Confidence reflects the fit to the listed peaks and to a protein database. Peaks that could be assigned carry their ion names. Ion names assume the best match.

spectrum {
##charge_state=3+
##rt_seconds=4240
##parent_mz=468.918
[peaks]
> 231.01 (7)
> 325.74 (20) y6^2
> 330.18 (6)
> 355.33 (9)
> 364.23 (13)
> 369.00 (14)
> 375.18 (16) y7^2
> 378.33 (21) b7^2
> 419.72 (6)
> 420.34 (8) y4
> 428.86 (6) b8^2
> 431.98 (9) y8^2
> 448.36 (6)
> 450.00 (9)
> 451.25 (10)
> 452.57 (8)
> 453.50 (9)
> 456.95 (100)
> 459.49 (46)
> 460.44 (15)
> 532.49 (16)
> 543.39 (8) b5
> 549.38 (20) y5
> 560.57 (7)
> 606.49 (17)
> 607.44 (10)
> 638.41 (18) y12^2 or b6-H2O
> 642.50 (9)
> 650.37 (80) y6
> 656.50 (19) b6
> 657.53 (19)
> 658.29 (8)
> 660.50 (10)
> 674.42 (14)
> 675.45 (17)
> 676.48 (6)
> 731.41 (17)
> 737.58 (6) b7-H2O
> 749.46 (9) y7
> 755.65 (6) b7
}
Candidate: EKGVEIVTEAMAK
How sure: near certain
Monoisotopic mass: 1403.7330 Da; Matched intensity: 38%; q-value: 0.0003; Order not shown by the fragments: E1-E5, A10-K13

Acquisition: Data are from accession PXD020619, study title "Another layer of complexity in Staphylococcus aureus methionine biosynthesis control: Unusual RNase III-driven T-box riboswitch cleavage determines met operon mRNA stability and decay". The sample was taken from Staphylococcus aureus subsp. aureus str. Newman. Digest: trypsin. Fragmented using CID. Expect fragment mass errors of up to 0.5 m/z.